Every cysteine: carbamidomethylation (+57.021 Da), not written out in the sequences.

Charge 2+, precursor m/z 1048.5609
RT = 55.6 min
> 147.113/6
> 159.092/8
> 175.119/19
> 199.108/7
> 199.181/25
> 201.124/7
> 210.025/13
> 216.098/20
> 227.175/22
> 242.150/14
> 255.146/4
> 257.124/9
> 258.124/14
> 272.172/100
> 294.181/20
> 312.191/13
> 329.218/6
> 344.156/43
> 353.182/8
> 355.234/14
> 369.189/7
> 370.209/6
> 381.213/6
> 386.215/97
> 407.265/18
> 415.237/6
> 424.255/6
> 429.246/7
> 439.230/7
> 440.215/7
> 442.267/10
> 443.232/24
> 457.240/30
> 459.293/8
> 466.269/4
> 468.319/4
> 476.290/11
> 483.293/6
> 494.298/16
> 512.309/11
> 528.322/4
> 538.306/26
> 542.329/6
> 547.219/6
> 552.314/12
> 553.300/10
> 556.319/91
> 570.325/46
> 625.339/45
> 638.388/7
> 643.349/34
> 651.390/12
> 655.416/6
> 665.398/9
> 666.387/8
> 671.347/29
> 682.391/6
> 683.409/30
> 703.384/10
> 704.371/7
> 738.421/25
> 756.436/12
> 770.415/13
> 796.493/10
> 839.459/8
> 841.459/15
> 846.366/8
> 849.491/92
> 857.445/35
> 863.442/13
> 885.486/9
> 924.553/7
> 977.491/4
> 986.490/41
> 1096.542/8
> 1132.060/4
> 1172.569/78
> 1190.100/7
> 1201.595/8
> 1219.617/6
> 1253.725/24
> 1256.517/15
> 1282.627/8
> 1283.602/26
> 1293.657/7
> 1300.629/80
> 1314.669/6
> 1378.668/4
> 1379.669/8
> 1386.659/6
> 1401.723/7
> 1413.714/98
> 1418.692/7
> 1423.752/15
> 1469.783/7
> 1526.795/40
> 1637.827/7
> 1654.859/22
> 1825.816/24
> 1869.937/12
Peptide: LISQQIIQWESVDGLPNR
Match confidence: almost certain, 98%
Lower-ranked matches: -
Precursor mass error: +0.5 ppm; Cleavages seen: 13 of 17; Taxon: Synechocystis sp.; Neutral mass: 2095.107 Da; Order taken from the database: S3-Q4, G14-L15, P16-N17
Labelled peaks: 159.092 [W immonium]; 175.119 [y1]; 199.181 [a2]; 201.124 [IS internal]; 216.098 [SQ internal]; 227.175 [b2]; 242.150 [QI internal]; 257.124 [QQ internal]; 344.156 [SQQ internal]; 355.234 [QII internal]; 369.189 [y3-NH3]; 370.209 [QQI internal]; 386.215 [y3]; 424.255 [b4-H2O]; 442.267 [b4]; 457.240 [ISQQ internal]; 483.293 [QQII internal]; 542.329 [a5]; 552.314 [b5-H2O]; 553.300 [b5-NH3]; 556.319 [y5]; 570.325 [b5]; 655.416 [a6]; 665.398 [b6-H2O]; 666.387 [b6-NH3]; 671.347 [y6]; 683.409 [b6]; 770.415 [y7]; 796.493 [b7]; 857.445 [y8]; 924.553 [b8]; 986.490 [y9]; 1172.569 [y10]; 1282.627 [y11-H2O]; 1283.602 [y11-NH3]; 1300.629 [y11]; 1413.714 [y12]; 1526.795 [y13]; 1637.827 [y14-NH3]; 1654.859 [y14]; 1869.937 [y16]

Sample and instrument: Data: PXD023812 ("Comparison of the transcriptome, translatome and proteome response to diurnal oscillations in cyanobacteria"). This one is from Synechocystis sp. PCC 6803 substr. GT-I. The sample: strain: PCC 6803 substrain GT-I; material: cells; medium: BG-11; setting: turbidostat photobioreactor, artificial day-night light regime, 7% CO2. Protease: trypsin. These are HCD spectra acquired on Q Exactive HF.